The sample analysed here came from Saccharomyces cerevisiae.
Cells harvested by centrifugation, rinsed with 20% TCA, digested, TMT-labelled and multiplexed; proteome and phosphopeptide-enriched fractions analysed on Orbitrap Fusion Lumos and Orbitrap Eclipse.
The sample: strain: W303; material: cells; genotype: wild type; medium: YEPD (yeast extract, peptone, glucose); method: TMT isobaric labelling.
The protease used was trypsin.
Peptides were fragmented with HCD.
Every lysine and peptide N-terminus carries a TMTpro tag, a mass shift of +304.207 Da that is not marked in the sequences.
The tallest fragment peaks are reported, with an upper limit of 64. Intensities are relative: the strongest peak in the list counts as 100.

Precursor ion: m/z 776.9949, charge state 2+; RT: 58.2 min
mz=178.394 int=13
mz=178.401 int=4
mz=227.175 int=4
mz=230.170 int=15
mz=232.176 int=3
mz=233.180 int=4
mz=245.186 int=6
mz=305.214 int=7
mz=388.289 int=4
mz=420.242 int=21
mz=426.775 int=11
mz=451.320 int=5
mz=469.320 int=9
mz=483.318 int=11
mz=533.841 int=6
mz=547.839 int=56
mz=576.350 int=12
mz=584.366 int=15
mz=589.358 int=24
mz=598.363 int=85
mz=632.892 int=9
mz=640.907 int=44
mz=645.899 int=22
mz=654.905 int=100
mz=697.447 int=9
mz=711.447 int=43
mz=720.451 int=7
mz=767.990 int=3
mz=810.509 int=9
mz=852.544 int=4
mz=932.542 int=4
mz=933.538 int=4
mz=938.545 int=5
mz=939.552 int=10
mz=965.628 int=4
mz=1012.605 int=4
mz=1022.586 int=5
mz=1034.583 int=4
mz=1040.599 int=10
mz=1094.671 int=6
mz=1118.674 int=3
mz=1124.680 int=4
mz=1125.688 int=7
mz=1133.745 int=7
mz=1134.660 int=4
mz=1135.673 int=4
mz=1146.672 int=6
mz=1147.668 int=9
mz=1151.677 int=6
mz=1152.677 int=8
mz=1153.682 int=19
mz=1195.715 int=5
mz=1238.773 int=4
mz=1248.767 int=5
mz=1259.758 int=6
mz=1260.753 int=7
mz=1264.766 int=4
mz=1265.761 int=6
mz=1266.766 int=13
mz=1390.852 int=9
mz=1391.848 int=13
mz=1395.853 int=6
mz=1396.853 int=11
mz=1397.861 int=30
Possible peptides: {"DKIETLLI": "98%"}
Theoretical neutral mass: 1551.9733 Da | Intensity explained: 49% | Bond coverage: 7 of 7 | From protein: 13 kDa ribonucleoprotein-associated protein (SNU13, P39990) | Location: 119-126 | Protein's organism: Saccharomyces cerevisiae | Order taken from the database: none
Ion assignments: y2 = 245.186, y7 = 1133.745, b1 = 420.242, b2 = 852.544, b3 = 965.628, b4 = 1094.671, b4^2+ = 547.839, b5 = 1195.715, b5^2+ = 598.363, b6^2+ = 654.905, b7^2+ = 711.447, y2-H2O = 227.175, b5-H2O^2+ = 589.358, b6-H2O^2+ = 645.899, precursor-H2O^2+ = 767.990, intact tag = 305.214